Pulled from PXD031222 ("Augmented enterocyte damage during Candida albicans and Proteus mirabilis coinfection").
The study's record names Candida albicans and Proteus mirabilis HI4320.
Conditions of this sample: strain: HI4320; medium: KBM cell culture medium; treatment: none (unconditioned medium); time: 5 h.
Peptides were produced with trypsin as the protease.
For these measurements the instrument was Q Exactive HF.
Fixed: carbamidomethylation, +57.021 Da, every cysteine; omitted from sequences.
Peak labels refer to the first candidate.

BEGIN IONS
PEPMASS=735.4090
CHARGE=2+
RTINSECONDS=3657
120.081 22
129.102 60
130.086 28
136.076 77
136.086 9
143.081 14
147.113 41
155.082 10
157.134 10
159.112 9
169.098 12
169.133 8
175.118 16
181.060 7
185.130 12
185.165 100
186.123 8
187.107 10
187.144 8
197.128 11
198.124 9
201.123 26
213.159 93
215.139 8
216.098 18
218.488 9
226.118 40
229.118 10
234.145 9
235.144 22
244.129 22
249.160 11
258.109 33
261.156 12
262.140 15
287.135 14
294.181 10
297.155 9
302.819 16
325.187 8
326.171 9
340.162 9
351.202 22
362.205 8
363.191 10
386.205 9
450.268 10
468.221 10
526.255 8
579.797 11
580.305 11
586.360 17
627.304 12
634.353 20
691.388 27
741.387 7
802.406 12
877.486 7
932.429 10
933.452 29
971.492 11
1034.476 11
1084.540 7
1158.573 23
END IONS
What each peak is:
120.081: imm(F)
129.102: y1-H2O
130.086: y1-NH3
147.113: y1
185.165: a2
213.159: b2
226.118: int(SVG-H2O)
244.129: int(SVG)
294.181: y2
325.187: int(VPQ)
340.162: int(PQN)
351.202: y3
450.268: y4
468.221: int(PQNQ)
579.797: y11++
634.353: y6
802.406: y8-NH3
1158.573: y11
Sequence: VIVPQNQGPSVGFK [confident, 99%]
Elemental formula: C67H108N18O19 | Error: -0.2 ppm | Matched intensity: 46% | Cleavages seen: 7 of 13 | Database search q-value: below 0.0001 | Precursor neutral mass: 1468.803 Da | Residues whose order the peaks leave open: V1-I2, P4-G8, P9-S10